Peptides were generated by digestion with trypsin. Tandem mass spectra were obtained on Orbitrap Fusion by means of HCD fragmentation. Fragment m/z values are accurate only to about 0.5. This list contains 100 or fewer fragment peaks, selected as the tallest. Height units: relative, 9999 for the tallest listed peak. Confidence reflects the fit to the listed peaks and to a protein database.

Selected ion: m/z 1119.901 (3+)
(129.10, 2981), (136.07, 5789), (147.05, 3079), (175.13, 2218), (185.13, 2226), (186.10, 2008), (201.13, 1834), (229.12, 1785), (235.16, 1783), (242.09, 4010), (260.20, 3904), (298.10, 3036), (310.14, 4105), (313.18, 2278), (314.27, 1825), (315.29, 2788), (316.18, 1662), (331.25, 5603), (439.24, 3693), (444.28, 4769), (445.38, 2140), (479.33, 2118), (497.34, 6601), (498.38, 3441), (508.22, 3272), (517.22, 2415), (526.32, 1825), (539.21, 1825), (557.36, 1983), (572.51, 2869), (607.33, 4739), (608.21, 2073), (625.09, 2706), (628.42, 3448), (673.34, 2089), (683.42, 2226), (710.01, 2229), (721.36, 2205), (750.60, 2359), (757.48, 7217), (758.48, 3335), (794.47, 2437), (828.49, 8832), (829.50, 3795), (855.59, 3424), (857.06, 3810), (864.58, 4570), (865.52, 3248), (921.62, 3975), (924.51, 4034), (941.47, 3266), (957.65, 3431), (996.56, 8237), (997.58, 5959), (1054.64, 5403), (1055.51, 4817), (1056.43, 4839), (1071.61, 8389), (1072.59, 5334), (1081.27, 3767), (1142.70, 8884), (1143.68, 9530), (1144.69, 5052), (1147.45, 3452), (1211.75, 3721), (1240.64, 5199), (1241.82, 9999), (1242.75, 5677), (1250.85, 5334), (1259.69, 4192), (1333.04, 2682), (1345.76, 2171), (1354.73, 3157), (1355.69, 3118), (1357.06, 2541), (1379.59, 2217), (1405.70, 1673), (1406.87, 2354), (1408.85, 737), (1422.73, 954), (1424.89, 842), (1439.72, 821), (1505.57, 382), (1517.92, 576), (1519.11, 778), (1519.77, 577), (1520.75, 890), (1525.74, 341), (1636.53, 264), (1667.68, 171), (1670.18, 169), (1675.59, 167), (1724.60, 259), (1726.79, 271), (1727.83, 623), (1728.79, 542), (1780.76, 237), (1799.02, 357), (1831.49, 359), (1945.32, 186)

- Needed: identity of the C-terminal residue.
  K (lysine).

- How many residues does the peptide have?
  Residue count: 32.

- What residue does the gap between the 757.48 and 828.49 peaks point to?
  Subtraction gives 71.01, which matches the residue mass of alanine (A) (71.04).

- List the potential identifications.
  (-17.03)-QVVESVGNQMGVGKESDIYIVANEAGQQLALK
Certainty: near certain

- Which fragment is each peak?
  129.10: y1-H2O
136.07: imm Y
147.05: y1
260.20: y2
310.14: b3
313.18: y3-H2O or b6(2+)
331.25: y3
439.24: b4
444.28: y4
479.33: y9(2+)
508.22: b5-H2O
526.32: b5
572.51: y5
607.33: b6-H2O
608.21: b6-H2O M+1
683.42: y6-NH3
757.48: y7
758.48: y7 M+1
828.49: y8
829.50: y8 M+1
864.58: b17(2+)
924.51: b9
957.65: y9
1071.61: y10
1072.59: y10 M+1
1142.70: y11
1241.82: y12
1242.75: y12 M+1
1354.73: y13
1355.69: y13 M+1
1379.59: b14-NH3
1517.92: y14
1525.74: b15
1727.83: b17
1728.79: b17 M+1

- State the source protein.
  Serine/threonine-protein kinase RIO2 (Riok2, Q9CQS5), residues 92 to 123.